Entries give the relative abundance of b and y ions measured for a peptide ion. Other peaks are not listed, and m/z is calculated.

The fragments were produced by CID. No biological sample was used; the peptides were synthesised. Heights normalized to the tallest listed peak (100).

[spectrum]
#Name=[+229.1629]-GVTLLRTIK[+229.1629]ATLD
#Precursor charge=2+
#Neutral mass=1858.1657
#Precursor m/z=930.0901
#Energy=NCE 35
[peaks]
(386.260 7) = b2
(487.308 7) = b3
(600.392 11) = b4
(686.940 4) = y10++
(713.476 15) = b5
(720.987 59) = b9++
(737.464 4) = y11++
(756.505 48) = b10++
(776.472 30) = y5
(786.998 7) = y12++
(807.029 100) = b11++
(863.571 81) = b12++
(869.577 11) = b6
(889.556 11) = y6
(970.625 4) = b7
(990.603 11) = y7
(1083.709 11) = b8
(1146.704 7) = y8
(1259.788 7) = y9
(1372.873 4) = y10
(1473.920 7) = y11

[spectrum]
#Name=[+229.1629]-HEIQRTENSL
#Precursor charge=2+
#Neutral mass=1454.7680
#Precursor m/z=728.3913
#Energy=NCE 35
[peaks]
(333.177 1) = y3
(360.188 1) = y6++
(367.229 24) = b1
(447.261 13) = b5++
(462.219 1) = y4
(480.759 3) = y8++
(496.272 30) = b2
(497.785 8) = b6++
(545.280 3) = y9++
(562.307 52) = b7++
(563.267 4) = y5
(609.356 25) = b3
(619.328 26) = b8++
(662.844 46) = b9++
(719.368 100) = y6
(737.414 11) = b4
(847.427 15) = y7
(893.515 4) = b5
(960.511 42) = y8
(994.563 1) = b6
(1089.553 37) = y9
(1123.606 4) = b7
(1237.649 1) = b8

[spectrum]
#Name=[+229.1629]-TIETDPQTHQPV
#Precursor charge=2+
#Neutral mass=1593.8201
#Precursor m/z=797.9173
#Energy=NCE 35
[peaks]
(573.345 1) = b3
(626.822 8) = b9++
(690.852 100) = b10++
(739.378 2) = b11++
(806.416 9) = y7
(1014.531 3) = b7
(1115.578 4) = b8
(1252.637 4) = b9
(1380.696 1) = b10

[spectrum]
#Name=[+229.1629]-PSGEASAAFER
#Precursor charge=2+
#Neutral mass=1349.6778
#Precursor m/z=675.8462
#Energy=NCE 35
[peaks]
(304.162 3) = y2
(327.223 5) = b1
(414.255 19) = b2
(451.230 18) = y3
(469.222 3) = y9++
(471.276 11) = b3
(512.738 11) = y10++
(522.267 18) = y4
(593.304 16) = y5
(600.319 85) = b4
(680.336 3) = y6
(751.373 69) = y7
(758.388 27) = b6
(829.425 60) = b7
(880.416 13) = y8
(900.462 100) = b8
(937.437 37) = y9
(1024.469 26) = y10
(1047.531 52) = b9
(1176.573 87) = b10

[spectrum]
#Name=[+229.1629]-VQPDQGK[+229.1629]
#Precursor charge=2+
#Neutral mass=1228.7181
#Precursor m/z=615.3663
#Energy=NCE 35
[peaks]
(329.239 40) = b1
(338.695 3) = y4++
(376.276 16) = y1
(387.221 3) = y5++
(433.297 16) = y2
(451.251 3) = y6++
(457.297 78) = b2
(554.350 10) = b3
(561.356 91) = y3
(669.377 69) = b4
(676.383 10) = y4
(773.435 100) = y5
(797.435 9) = b5
(854.457 8) = b6
(901.494 26) = y6

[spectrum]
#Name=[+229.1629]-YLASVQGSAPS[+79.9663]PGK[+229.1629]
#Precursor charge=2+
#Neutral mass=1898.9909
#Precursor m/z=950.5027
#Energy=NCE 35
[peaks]
(376.276 74) = y1
(393.234 13) = b1
(433.297 15) = y2
(476.739 4) = y7++
(505.249 10) = y8++
(506.318 20) = b2
(530.350 87) = y3
(569.279 4) = y9++
(577.355 27) = b3
(662.329 21) = y11++
(664.387 23) = b4
(697.348 32) = y4
(754.390 12) = y13++
(763.455 50) = b5
(794.401 57) = y5
(865.438 41) = y6
(891.514 68) = b6
(1009.492 14) = y8
(1035.567 29) = b8
(1106.604 100) = b9
(1137.550 9) = y9
(1203.657 10) = b10
(1236.619 12) = y10
(1323.651 11) = y11
(1370.656 5) = b11
(1394.688 5) = y12
(1467.708 3) = b12
(1507.772 7) = y13
(1524.730 19) = b13

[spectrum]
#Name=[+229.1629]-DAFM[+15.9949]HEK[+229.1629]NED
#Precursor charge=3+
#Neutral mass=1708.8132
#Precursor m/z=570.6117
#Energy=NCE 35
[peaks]
(345.197 24) = b1
(377.130 8) = y3
(416.234 12) = b2
(424.202 100) = b5++
(488.723 64) = b6++
(500.749 56) = y6++
(563.303 36) = b3
(647.800 16) = y8++
(667.352 16) = b7++
(683.319 24) = y9++
(710.338 68) = b4
(734.388 100) = y4
(847.397 8) = b5
(863.431 56) = y5
(1000.490 16) = y6

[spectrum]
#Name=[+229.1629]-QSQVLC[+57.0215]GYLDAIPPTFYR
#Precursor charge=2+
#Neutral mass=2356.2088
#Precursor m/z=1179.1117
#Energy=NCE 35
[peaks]
(358.229 2) = b1
(445.261 2) = b2
(485.251 1) = y3
(573.319 11) = b3
(586.298 1) = y4
(672.388 13) = b4
(683.351 4) = y5
(780.404 100) = y6
(785.472 13) = b5
(786.879 3) = y13++
(893.488 6) = y7
(945.503 7) = b6
(964.525 46) = y8
(1002.524 6) = b7
(1079.552 18) = y9
(1192.636 4) = y10
(1278.671 7) = b9
(1355.699 3) = y11
(1393.698 39) = b10
(1412.721 6) = y12
(1464.735 21) = b11
(1572.752 8) = y13
(1577.819 54) = b12
(1685.836 7) = y14
(1784.904 2) = y15
(1999.995 2) = y17

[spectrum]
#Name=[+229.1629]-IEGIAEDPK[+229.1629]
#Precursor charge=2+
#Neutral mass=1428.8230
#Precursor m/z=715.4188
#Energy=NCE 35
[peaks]
(343.254 2) = b1
(376.276 3) = y1
(472.297 11) = b2
(473.328 100) = y2
(529.318 2) = b3
(588.355 2) = y3
(642.402 7) = b4
(788.435 3) = y5
(842.482 4) = b6
(957.509 90) = b7
(958.541 29) = y7
(1087.583 3) = y8

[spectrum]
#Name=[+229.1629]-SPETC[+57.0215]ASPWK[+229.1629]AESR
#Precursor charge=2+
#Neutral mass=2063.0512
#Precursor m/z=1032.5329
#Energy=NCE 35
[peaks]
(317.202 11) = b1
(462.231 4) = y4
(543.298 15) = b3
(595.330 2) = y8++
(644.345 6) = b4
(710.864 2) = y10++
(761.388 21) = y11++
(801.921 7) = b10++
(804.376 12) = b5
(819.489 7) = y5
(825.909 2) = y12++
(837.440 8) = b11++
(874.435 100) = y13++
(875.413 16) = b6
(901.961 14) = b12++
(945.477 20) = b13++
(962.445 23) = b7
(1005.568 5) = y6
(1102.621 37) = y7
(1189.653 22) = y8
(1245.577 4) = b9
(1260.690 16) = y9
(1420.720 11) = y10
(1521.768 18) = y11
(1602.835 5) = b10
(1650.811 2) = y12
(1673.872 3) = b11
(1747.864 41) = y13
(1802.915 16) = b12
(1889.947 6) = b13